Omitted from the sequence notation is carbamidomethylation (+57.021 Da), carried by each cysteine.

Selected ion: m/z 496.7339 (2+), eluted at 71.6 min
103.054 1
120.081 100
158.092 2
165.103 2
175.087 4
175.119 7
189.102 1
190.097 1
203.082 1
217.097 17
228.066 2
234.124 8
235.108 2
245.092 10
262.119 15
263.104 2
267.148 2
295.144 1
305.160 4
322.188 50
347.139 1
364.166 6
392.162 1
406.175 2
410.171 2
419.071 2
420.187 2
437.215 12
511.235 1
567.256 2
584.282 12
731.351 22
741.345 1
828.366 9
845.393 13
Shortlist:
- FNFFDFR [confident, 99%]
Mods: none; Molecular formula: C50H61N11O11; Calculated monoisotopic mass: 991.4552 Da; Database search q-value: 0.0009; Protein's organism: Plasmodium falciparum; Measured neutral mass: 991.453 Da; Stretches of unproven order: none
Labelled peaks:
103.054 1 ?
120.081 100 Imm-F
158.092 2 y1-NH3
165.103 2 ?
175.087 4 ?
175.119 7 y1
189.102 1 ?
190.097 1 ?
203.082 1 ?
217.097 17 ?
228.066 2 ?
234.124 8 a2
235.108 2 int FD-CO
245.092 10 b2-NH3
262.119 15 b2
263.104 2 int FD
267.148 2 int FF-CO
295.144 1 int FF
305.160 4 y2-NH3
322.188 50 y2
347.139 1 ?
364.166 6 ?
392.162 1 b3-NH3
406.175 2 ?
410.171 2 int FFD
419.071 2 ?
420.187 2 y3-NH3
437.215 12 y3
511.235 1 ?
567.256 2 y4-NH3
584.282 12 y4
731.351 22 y5
741.345 1 ?
828.366 9 y6-NH3
845.393 13 y6

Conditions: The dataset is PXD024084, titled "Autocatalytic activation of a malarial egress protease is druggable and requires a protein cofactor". The sample material stems from Plasmodium falciparum 3D7. Experimental condition: material: schizonts (in human erythrocytes); extract: anti-HA immunoprecipitate, SDS-PAGE gel band; fraction: gel band J. Protease for the digest: trypsin. The instrument was Orbitrap Fusion Lumos, and the fragmentation method was HCD.